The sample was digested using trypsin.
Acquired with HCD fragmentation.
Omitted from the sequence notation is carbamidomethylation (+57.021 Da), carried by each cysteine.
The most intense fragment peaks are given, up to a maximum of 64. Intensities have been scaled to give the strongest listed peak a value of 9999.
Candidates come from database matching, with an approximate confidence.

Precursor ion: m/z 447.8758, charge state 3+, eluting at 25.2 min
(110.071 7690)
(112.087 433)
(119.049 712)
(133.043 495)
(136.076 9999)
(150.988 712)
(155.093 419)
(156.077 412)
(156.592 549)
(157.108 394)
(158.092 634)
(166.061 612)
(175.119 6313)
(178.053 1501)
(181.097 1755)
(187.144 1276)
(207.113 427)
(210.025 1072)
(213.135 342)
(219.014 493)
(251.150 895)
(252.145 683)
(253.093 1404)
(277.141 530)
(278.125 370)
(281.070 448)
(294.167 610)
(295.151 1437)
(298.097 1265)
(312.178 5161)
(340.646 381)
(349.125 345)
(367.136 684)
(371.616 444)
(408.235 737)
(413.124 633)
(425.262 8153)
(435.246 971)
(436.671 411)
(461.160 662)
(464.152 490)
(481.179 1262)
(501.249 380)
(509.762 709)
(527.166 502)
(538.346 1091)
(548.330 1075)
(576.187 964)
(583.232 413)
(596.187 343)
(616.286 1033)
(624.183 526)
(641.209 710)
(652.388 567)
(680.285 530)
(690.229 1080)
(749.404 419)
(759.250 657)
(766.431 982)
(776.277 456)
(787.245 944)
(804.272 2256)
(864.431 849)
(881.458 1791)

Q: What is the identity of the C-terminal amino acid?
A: It is arginine (R).

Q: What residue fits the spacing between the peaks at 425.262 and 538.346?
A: Between the peaks lies a gap of 113.084, matching leucine or isoleucine (L/I), for which the residue mass is 113.084.

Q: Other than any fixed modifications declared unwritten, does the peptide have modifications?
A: Modifications to report: none.

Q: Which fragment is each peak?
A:
175.119 → y1 +R
312.178 → y2 +H
156.592 → y2 2+
425.262 → y3 +I
213.135 → y3 2+
538.346 → y4 +I
652.388 → y5 +N
766.431 → y6 +N
881.458 → y7 +D
509.762 → y8 2+ +H
461.160 → b3 +YCH
576.187 → b4 +D
690.229 → b5 +N
804.272 → b6 +N
157.108 → y1-H2O
158.092 → y1-NH3
294.167 → y2-H2O
295.151 → y2-NH3
408.235 → y3-NH3
749.404 → y6-NH3
864.431 → y7-NH3
501.249 → y8-NH3 2+
787.245 → b6-NH3
776.277 → a6
251.150 → int. IH
253.093 → int. HD
298.097 → int. CH
367.136 → int. HDN
413.124 → int. CHD
481.179 → int. HDNN
527.166 → int. CHDN
110.071 → H immonium
112.087 → R-NH3 immonium
133.043 → C(cam) immonium
136.076 → Y immonium

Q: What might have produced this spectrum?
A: YCHDNNIIHR
Estimated confidence: firm, 99%

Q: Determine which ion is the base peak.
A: The peak at m/z 136.076 is assigned to Y immonium, which represents the immonium ion of tyrosine.